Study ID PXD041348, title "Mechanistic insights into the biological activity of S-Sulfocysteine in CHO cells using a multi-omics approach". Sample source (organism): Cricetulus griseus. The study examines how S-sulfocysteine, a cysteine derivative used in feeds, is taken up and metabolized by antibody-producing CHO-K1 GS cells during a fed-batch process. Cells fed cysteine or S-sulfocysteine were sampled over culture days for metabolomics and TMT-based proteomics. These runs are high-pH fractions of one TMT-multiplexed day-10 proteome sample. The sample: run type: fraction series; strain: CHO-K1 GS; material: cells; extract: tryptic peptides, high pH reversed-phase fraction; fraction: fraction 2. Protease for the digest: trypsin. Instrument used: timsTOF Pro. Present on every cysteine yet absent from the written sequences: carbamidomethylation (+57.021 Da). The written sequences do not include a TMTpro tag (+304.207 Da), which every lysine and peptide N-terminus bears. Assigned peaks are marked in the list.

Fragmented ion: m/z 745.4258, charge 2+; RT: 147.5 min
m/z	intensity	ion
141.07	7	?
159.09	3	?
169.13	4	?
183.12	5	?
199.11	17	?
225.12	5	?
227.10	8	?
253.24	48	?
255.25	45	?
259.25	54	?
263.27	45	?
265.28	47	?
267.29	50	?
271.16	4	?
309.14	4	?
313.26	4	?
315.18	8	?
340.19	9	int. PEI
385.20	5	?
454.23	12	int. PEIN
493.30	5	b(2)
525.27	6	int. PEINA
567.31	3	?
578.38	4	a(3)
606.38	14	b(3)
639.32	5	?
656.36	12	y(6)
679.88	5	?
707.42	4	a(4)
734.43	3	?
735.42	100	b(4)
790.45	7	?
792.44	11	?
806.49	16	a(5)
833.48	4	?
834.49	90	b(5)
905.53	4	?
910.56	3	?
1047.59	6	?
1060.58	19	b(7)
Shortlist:
#1 TSLEVPEINAL - almost certain, 98%
PTMs: only the fixed ones
Molecular formula: C60[13C]7H113N13[15N]2O22
Monoisotopic mass: 1488.8360 Da
Cleavages seen: 5 of 10
From protein: THO complex subunit 6 homolog (Thoc6, G3I021)
Residues: 122-132
Termini: one end was not made by the enzyme
Order not fixed by the main ion series: T1-S2, P6-E7, I8-L11